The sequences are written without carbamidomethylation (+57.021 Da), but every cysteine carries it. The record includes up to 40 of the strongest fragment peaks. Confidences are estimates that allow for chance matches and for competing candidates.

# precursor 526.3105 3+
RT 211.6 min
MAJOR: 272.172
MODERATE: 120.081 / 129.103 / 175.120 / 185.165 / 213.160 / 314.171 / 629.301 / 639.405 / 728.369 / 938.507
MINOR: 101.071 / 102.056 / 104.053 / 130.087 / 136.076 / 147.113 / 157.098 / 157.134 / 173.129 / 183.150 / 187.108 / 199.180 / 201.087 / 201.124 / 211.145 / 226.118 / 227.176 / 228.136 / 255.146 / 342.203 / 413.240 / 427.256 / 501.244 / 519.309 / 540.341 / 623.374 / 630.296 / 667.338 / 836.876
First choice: VLEAILPLVQNDPR
Confidence in the match: confident
Modified residues: none; Chemical formula: C71H121N19O21; Precursor mass error: +7.1 ppm; Bond coverage: 9 of 13; Source protein: Rap guanine nucleotide exchange factor 1 (RAPGEF1, Q13905); Protein's organism: Homo sapiens; Observed mass: 1575.910 Da
Peaks accounted for: y1 175.120 | y2 272.172 | y4 501.244 | y5 629.301 | y6 728.369 | y8 938.507 | b2 213.160 | b3 342.203 | b4 413.240 | b6 639.405 | y2-NH3 255.146 | a2 185.165 | internal LP-CO 183.150 | internal IL-CO 199.180 | internal EA 201.087 | internal LP 211.145 | internal IL 227.176 | internal VQ 228.136 | internal LEA 314.171 | internal LEAI 427.256 | internal PLVQND 667.338 | imm(Q) 101.071 | imm(E) 102.056

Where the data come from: The sample originates from Homo sapiens. Experimental condition: material: cell line; strain: IGROV1CP. Proteolytic enzyme: trypsin. Acquired with HCD fragmentation.